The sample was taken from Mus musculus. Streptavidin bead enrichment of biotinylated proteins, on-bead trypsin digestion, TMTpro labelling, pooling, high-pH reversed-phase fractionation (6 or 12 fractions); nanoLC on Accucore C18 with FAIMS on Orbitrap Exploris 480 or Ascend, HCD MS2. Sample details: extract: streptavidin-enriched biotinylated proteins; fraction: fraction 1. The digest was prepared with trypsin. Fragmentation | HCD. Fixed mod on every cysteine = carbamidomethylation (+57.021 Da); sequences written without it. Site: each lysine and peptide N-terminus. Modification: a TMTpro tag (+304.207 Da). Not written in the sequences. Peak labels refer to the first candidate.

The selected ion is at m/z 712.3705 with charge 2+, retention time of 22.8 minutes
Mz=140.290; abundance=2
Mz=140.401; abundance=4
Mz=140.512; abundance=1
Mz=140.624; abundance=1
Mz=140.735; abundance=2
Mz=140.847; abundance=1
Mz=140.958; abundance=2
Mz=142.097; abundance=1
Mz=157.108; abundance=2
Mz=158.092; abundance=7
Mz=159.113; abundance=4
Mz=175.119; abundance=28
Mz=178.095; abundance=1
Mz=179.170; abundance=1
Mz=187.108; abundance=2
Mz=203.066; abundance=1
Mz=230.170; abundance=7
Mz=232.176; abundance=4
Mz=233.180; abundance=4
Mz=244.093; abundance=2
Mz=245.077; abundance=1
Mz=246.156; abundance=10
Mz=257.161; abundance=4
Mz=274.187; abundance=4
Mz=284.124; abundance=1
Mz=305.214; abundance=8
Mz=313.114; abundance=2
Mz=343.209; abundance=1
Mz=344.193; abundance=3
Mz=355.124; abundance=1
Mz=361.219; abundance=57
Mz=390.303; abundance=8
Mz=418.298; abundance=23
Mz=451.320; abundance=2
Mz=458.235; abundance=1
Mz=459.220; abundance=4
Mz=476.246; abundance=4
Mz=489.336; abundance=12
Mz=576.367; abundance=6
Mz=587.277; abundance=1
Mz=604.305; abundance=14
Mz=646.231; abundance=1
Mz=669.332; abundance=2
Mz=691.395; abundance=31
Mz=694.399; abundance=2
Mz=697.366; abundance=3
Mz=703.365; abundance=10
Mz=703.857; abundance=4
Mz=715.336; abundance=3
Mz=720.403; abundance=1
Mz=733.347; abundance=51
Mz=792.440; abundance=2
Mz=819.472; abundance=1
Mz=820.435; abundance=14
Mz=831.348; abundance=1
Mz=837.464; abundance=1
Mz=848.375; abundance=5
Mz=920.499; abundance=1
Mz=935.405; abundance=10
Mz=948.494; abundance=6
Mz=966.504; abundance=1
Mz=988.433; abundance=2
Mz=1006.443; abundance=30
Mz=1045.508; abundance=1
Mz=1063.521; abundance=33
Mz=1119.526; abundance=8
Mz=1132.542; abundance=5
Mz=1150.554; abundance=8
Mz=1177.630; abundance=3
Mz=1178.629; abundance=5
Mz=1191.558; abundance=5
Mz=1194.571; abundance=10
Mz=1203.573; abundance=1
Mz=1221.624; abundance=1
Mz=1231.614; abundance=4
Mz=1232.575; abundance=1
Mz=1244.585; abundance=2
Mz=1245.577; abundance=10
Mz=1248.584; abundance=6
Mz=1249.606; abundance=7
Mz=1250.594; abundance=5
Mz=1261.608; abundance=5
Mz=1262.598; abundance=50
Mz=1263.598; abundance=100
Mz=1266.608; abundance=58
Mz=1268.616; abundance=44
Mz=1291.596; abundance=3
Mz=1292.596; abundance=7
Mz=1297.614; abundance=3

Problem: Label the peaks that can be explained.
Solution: 157.11 (y1-H2O), 158.09 (y1-NH3), 159.11 (internal SV-CO), 175.12 (y1), 187.11 (internal SV), 203.07 (internal SD), 244.09 (internal QD), 245.08 (internal DE), 257.16 (y2-NH3), 274.19 (y2), 305.21 (cleaved tag), 343.21 (y3-H2O), 344.19 (y3-NH3), 361.22 (y3), 390.30 (a1), 418.30 (b1), 458.24 (y4-H2O), 459.22 (y4-NH3), 476.25 (y4), 489.34 (b2), 576.37 (b3), 587.28 (y5-NH3), 604.31 (y5), 691.40 (b4), 703.37 (p-H2O^2), 703.86 (p-NH3^2), 715.34 (y6-H2O), 733.35 (y6), 792.44 (a5), 820.44 (b5), 831.35 (y7-NH3), 848.38 (y7), 920.50 (a6), 935.41 (y8), 948.49 (b6), 988.43 (y9-H2O), 1006.44 (y9), 1045.51 (b7-H2O), 1063.52 (b7), 1132.54 (b8-H2O), 1150.55 (b8), 1231.61 (b9-H2O)

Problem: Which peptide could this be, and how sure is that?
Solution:
1. LASDEQDSVR [high, 99%]

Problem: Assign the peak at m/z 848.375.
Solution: Peak m/z 848.375 -> y7: the last 7 residues (DEQDSVR), charge 1+.

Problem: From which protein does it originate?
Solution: Serine/threonine-protein phosphatase 2A 65 kDa regulatory subunit A alpha isoform (Ppp2r1a, Q76MZ3), residues 212 to 221 (other genes whose proteins hold it: 1).